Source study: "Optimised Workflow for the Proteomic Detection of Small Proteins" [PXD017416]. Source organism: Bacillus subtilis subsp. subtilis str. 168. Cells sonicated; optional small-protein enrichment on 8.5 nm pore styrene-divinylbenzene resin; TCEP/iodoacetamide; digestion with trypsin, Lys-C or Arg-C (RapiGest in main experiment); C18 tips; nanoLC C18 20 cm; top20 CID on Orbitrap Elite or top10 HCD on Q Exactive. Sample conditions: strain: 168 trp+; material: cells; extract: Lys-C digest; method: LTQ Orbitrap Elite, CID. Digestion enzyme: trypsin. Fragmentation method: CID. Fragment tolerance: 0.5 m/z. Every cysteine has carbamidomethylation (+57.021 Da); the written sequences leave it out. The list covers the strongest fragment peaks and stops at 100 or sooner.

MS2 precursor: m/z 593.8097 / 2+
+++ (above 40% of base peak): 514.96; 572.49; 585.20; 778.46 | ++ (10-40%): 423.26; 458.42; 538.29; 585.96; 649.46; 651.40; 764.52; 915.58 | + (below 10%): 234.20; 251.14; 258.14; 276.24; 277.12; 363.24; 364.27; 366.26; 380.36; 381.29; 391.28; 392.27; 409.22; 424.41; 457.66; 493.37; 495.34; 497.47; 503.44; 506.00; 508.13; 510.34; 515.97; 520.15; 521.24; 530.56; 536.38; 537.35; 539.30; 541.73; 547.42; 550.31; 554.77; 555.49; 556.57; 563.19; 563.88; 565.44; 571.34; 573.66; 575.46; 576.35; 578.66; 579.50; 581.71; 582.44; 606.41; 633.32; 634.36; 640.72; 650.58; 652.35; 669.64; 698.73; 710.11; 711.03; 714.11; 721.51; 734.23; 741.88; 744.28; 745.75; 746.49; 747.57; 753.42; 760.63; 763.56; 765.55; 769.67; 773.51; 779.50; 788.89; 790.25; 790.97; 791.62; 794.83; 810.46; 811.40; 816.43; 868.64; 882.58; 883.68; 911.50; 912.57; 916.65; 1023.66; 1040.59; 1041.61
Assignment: [Carbamyl]-DLHELIFEK (likely)
Assigned peaks:
mz,ion
258.14,y2-H2O+
276.24,y2+
409.22,b3+
423.26,y3+
424.41,y3+ isotope
458.42,y7++
514.96,y8++
536.38,y4+
537.35,y4+ isotope
538.29,b4+
539.30,b4+ isotope
585.20,precursor-H2O++
649.46,y5+
650.58,y5+ isotope
651.40,b5+
652.35,b5+ isotope
746.49,b6-H2O+
747.57,b6-H2O+ isotope
764.52,b6+
765.55,b6+ isotope
778.46,y6+
779.50,y6+ isotope
911.50,b7+
912.57,b7+ isotope
915.58,y7+
916.65,y7+ isotope
1040.59,b8+
1041.61,b8+ isotope